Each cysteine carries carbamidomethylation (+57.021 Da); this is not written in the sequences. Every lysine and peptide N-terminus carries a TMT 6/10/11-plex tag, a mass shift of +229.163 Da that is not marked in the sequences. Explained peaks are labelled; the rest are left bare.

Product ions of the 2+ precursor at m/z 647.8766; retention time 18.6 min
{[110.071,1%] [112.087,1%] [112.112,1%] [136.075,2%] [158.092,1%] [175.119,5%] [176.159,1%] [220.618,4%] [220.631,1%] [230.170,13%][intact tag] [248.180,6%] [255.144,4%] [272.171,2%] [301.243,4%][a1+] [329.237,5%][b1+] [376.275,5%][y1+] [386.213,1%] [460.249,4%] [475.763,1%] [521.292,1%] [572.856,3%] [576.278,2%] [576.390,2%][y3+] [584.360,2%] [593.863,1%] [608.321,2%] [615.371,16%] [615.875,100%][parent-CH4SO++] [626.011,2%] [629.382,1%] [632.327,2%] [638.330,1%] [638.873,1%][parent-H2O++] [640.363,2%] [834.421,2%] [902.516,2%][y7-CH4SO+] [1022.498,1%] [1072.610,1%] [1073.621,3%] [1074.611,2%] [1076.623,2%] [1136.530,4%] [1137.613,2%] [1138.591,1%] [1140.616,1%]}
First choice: VGGM[+15.9949]ETVK (confidence 0.90)
Calculated mass: 1293.7368 Da
Explained intensity: 60%
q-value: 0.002
Neutral mass: 1293.739 Da
Order not shown by the fragments: G2-E5, T6-V7
Probable second peptide in the scan: GSFSPETSPR/2 at m/z 647.33, with y1+ 175.119, y2+ 272.171, y4+ 460.249, b3+ 521.292, b4+ 608.321, b6+ 834.421, b8+ 1022.498

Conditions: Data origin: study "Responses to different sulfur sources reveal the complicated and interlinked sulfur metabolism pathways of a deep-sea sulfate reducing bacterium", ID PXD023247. Sample organism: Oceanidesulfovibrio marinus. Digested with trypsin. Spectra from Q Exactive Plus, fragmentation method HCD.